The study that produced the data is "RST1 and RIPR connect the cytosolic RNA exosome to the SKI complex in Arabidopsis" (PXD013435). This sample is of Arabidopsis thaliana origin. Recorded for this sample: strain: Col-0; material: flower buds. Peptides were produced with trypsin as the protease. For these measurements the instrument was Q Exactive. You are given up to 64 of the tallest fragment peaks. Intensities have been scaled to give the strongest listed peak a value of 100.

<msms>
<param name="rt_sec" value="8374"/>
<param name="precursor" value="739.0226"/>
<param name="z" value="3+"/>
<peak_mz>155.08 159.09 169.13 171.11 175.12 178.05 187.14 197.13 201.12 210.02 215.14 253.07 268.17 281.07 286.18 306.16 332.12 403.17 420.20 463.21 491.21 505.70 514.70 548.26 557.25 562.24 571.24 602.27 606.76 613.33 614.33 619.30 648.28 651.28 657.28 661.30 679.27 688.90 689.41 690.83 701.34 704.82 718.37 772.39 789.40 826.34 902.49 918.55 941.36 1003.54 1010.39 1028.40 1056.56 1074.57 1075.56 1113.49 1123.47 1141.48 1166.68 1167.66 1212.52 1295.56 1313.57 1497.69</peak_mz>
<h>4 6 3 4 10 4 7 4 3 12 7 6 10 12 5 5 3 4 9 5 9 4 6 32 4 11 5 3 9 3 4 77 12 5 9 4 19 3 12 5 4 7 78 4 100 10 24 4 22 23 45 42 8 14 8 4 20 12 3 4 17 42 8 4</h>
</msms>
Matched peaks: 171.11 -> internal-LG; 175.12 -> y1+; 187.14 -> internal-TL-CO; 197.13 -> internal-TL-H2O; 201.12 -> internal-SI; 215.14 -> internal-TL; 253.07 -> a2+; 268.17 -> internal-PLG; 281.07 -> b2+; 286.18 -> internal-IAT; 306.16 -> y2+; 403.17 -> y3-NH3+; 420.20 -> y3+; 463.21 -> a4+; 491.21 -> b4+; 505.70 -> b9-H2O++; 514.70 -> b9++; 548.26 -> y4+; 562.24 -> b10-H2O++; 571.24 -> b10++; 602.27 -> y5-NH3+; 606.76 -> b11++; 619.30 -> y5+; 648.28 -> b12-H2O++; 651.28 -> a6+; 657.28 -> b12++; 661.30 -> internal-PLGMFD; 679.27 -> b6+; 701.34 -> y6-NH3+; 704.82 -> b13-H2O++; 718.37 -> y6+; 789.40 -> y7+; 826.34 -> b7+; 902.49 -> y8+; 941.36 -> b8+; 1003.54 -> y9+; 1010.39 -> b9-H2O+; 1028.40 -> b9+; 1056.56 -> y10-H2O+; 1074.57 -> y10+; 1113.49 -> a10+; 1123.47 -> b10-H2O+; 1141.48 -> b10+; 1212.52 -> b11+; 1295.56 -> b12-H2O+; 1313.57 -> b12+; 1497.69 -> b14+
Top hit: C(pyrocam)HPLGMFDSIATLAVAQNMR
ID confidence: favoured
Competing matches: nothing close
Observed mass: 2214.046 Da